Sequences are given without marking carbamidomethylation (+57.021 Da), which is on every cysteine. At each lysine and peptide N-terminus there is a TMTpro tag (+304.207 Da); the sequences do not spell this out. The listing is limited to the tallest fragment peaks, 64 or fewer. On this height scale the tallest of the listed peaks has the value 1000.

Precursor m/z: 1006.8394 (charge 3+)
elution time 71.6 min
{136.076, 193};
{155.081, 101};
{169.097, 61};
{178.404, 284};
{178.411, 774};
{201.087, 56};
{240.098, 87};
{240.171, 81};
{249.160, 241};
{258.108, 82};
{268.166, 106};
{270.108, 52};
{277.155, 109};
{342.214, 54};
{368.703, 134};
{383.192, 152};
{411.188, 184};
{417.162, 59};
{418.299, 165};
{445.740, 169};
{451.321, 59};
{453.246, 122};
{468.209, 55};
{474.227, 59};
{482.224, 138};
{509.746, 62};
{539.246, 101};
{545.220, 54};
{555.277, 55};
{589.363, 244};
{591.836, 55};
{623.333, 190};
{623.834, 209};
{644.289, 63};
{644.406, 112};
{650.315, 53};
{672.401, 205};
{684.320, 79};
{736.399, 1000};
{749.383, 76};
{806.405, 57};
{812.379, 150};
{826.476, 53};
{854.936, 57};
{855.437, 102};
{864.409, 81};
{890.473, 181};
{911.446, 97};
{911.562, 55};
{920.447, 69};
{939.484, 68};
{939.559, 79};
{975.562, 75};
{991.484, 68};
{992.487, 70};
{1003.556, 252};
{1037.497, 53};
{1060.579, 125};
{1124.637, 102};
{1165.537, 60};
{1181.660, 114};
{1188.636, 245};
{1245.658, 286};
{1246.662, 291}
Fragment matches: imm(Y) (136.076), int. PGL (268.166), int. PAVD (383.192), int. PPTD (411.188), int. DTAE (417.162), b1 (418.299), int. PGLGQ (453.246), int. PPTDA (482.224), int. PAVDTA (555.277), b4 (589.363), b5-CH4SO (672.401), b5 (736.399), b7-CH4SO (826.476), b7 (890.473), b8-CH4SO (939.559), a8 (975.562), b8 (1003.556), b9 (1060.579), b10-CH4SO (1124.637), b11-CH4SO (1181.660), b10 (1188.636), b11 (1245.658), b11 M+1 (1246.662)
Possible sequences:
  LGGGM(ox)PGLGQGPPTDAPAVDTAEQVYIS - 90%
Modified residues: oxidation on M5
Elemental formula: C125[13C]7H209N31[15N]2O45S
Calculated monoisotopic mass: 3017.4977 Da
Error: -0.4 ppm
Intensity explained: 50%
Source protein: 26S proteasome non-ATPase regulatory subunit 14 (PSMD14, O00487)
Location: 7-34
Observed mass: 3017.496 Da
Peptide ends: one end was not made by the enzyme
Order not shown by the fragments: P6-G7, P12-S28

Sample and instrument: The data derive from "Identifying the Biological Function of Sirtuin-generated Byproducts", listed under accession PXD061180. Species: Homo sapiens. The proteins underwent trypsin digestion. MS instrument: Orbitrap Fusion Lumos | fragmentation: HCD.